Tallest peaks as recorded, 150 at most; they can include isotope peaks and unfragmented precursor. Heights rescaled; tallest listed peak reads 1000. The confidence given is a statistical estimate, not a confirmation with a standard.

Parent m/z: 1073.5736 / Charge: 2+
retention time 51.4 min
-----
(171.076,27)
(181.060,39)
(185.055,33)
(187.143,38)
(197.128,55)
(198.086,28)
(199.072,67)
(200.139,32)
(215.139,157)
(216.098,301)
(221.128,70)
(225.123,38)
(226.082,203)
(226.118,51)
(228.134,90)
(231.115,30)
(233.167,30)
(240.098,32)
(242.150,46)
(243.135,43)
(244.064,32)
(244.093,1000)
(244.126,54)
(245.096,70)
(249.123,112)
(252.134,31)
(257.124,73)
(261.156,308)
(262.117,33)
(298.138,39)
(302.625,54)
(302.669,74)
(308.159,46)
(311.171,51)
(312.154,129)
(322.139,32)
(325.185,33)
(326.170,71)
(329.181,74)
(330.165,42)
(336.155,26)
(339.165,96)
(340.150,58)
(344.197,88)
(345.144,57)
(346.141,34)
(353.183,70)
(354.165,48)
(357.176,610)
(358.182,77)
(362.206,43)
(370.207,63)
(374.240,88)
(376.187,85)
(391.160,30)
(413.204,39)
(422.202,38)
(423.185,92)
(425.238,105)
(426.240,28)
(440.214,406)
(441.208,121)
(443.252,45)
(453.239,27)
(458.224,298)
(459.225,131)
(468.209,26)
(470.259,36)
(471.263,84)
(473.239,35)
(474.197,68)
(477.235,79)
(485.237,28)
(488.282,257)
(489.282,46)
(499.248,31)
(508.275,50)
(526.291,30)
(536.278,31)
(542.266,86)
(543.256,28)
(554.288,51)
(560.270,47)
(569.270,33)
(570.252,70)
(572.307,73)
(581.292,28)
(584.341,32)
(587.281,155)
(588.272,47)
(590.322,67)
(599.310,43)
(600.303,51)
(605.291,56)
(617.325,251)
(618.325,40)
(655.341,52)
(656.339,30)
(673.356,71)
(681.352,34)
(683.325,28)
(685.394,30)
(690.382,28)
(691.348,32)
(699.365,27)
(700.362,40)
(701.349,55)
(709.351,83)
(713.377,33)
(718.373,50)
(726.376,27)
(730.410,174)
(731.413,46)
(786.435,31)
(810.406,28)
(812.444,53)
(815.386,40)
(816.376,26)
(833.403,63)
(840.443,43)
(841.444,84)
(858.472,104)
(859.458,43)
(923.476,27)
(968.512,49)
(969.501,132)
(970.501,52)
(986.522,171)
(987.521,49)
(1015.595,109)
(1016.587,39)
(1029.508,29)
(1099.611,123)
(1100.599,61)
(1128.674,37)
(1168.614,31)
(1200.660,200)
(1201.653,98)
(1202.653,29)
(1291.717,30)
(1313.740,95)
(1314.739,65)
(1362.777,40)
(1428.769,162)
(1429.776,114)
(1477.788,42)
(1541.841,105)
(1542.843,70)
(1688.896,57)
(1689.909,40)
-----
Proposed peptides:
* NELTFLDLTIQQIENLNK: 99%
PTMs: none
Calculated mass: 2145.1317 Da
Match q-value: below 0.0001
Precursor neutral mass: 2145.133 Da
Residues whose order the peaks leave open: N1-E2, N17-K18
Matched peaks:
187.143 → LT-CO internal
197.128 → LT-H2O internal
200.139 → NL-CO internal
215.139 → LT internal
216.098 → a2+
221.128 → TF-CO internal
225.123 → EL-H2O internal
226.082 → b2-H2O+
228.134 → NL internal
231.115 → TF-H2O internal
242.150 → IQ internal
243.135 → EL internal
244.093 → b2+
244.126 → y2-NH3+
245.096 → b2+ M+1
249.123 → TF internal
257.124 → QQ internal
261.156 → y2+
312.154 → DLT-H2O internal
329.181 → a3+
330.165 → DLT internal
339.165 → b3-H2O+
340.150 → b3-NH3+
344.197 → LTF-H2O internal
357.176 → b3+
358.182 → b3+ M+1
362.206 → LTF internal
370.207 → IQQ internal
374.240 → y3+
376.187 → FLD internal
440.214 → b4-H2O+
443.252 → LDLT internal
458.224 → b4+
459.225 → b4+ M+1
470.259 → IENL internal
477.235 → TFLD internal
485.237 → QIEN internal
488.282 → y4+
489.282 → y4+ M+1
499.248 → QQIE internal
587.281 → b5-H2O+
588.272 → b5-NH3+
599.310 → y5-H2O+
600.303 → y5-NH3+
605.291 → b5+
617.325 → y5+
618.325 → y5+ M+1
690.382 → a6+
700.362 → b6-H2O+
701.349 → b6-NH3+
713.377 → y6-NH3+
718.373 → b6+
730.410 → y6+
731.413 → y6+ M+1
815.386 → b7-H2O+
816.376 → b7-NH3+
833.403 → b7+
841.444 → y7-NH3+
858.472 → y7+
968.512 → y8-H2O+
969.501 → y8-NH3+
970.501 → y8-NH3+ M+1
986.522 → y8+
987.521 → y8+ M+1
1099.611 → y9+
1200.660 → y10+
1201.653 → y10+ M+1
1202.653 → y10+ M+2
1313.740 → y11+
1314.739 → y11+ M+1
1428.769 → y12+
1429.776 → y12+ M+1
1541.841 → y13+
1542.843 → y13+ M+1

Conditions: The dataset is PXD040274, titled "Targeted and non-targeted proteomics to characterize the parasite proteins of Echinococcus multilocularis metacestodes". In terms of species, the sample is from Echinococcus multilocularis. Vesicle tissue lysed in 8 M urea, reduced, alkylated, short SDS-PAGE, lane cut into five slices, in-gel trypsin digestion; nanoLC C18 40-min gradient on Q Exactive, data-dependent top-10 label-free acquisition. Conditions of this sample: material: metacestode vesicle tissue; method: nanoLC C18, Q Exactive, data-dependent label-free. Digestion protease: trypsin. For these spectra the fragmentation method was HCD.